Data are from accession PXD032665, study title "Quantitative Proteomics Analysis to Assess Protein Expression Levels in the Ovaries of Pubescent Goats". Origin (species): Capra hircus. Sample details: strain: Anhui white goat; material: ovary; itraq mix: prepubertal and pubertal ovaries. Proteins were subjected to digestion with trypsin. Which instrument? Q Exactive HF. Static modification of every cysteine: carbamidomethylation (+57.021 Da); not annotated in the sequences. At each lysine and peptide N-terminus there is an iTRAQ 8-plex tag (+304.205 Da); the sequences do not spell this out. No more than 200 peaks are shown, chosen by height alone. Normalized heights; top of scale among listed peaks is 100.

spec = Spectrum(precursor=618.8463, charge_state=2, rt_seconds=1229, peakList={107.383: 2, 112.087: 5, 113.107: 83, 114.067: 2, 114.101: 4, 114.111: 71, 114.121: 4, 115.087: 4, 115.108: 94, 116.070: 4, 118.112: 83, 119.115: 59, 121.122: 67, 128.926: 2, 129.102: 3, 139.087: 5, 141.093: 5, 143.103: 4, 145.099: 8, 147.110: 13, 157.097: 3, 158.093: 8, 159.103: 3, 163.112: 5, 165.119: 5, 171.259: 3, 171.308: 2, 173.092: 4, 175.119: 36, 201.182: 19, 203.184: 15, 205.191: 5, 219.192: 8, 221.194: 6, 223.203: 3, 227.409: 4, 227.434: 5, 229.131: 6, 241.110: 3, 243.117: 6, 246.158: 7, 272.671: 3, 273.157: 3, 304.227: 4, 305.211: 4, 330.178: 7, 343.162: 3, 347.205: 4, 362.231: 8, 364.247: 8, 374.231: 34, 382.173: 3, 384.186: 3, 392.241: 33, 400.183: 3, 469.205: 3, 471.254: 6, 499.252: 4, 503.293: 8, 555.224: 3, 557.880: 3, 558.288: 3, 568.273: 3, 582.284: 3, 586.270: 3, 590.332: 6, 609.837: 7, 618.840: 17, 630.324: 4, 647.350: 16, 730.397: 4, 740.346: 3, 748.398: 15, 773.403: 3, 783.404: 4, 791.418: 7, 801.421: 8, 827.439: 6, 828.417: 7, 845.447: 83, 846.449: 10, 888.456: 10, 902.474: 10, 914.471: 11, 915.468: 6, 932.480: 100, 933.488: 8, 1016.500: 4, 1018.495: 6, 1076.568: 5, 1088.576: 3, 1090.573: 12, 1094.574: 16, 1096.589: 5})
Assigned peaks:
ion	m/z
y1	175.119
y2	246.158
y3	347.205
y5	503.293
y6	590.332
y7	647.350
y8	748.398
y9	845.447
b1	392.241
b6	791.418
y1-NH3	158.093
y2-NH3	229.131
y3-NH3	330.178
y7-NH3	630.324
y8-H2O	730.397
y9-H2O	827.439
y9-NH3	828.417
b6-H2O	773.403
a1	364.247
prec-H2O²⁺	609.837
int(PTGS)	343.162
int(PTGSG)	400.183
int(PTGSGV)	499.252
Imm-R-NH3	112.087
tag ion	305.211
tag reporter	113.107
tag reporter	114.111
tag reporter	114.121
tag reporter	115.108
tag reporter	118.112
tag reporter	119.115
tag reporter	121.122
y9 iso1	846.449
Call: SPTGSGVTAR (high, 99%)
Mods: only the fixed ones
Formula: C44[13C]7H89N16[15N]O18
Monoisotopic mass: 1235.6777 Da
Error: +0.3 ppm
Intensity explained: 62%
Bonds covered: 9 of 9
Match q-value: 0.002
Taxon: Capra hircus